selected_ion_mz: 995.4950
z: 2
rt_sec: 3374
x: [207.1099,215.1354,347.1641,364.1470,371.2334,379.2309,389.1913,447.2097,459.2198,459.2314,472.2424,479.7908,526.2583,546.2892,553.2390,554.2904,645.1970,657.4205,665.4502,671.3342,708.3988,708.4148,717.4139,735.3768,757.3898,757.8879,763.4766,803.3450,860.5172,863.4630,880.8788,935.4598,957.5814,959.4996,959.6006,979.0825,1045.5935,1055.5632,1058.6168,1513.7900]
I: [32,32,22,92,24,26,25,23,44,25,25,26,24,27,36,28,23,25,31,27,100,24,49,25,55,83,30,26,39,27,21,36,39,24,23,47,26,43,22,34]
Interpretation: SFELPPYTPPPILS(+79.97)PVR (90%)
Elemental formula: C92H141N20O27P
Calculated monoisotopic mass: 1989.0013 Da
Precursor error: -13.0 ppm
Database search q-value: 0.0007
Protein: Mitotic deacetylase-associated SANT domain protein (MIDEAS, Q6PJG2)
Observed mass: 1988.975 Da
Stretches of unproven order: S1-E3, Y7-T8, P9-S14, P15-R17
What each peak is: {"371.2334": "y3 +PVR", "1055.5632": "y9", "1513.7900": "y13", "757.3898": "y13^2", "364.1470": "b3 +SFE", "671.3342": "b6 +LPP", "935.4598": "b8 +YT", "763.4766": "y7-H3PO4", "860.5172": "y8-H3PO4", "957.5814": "y9-H3PO4", "1058.6168": "y10-H3PO4", "708.3988": "y13-H3PO4^2", "459.2198": "b4-H2O", "207.1099": "a2", "757.8879": "y13^2+i"}

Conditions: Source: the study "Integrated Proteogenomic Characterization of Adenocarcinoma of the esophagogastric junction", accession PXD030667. This one is from Homo sapiens. Protease for the digest: trypsin. MS/MS acquired on autoflex.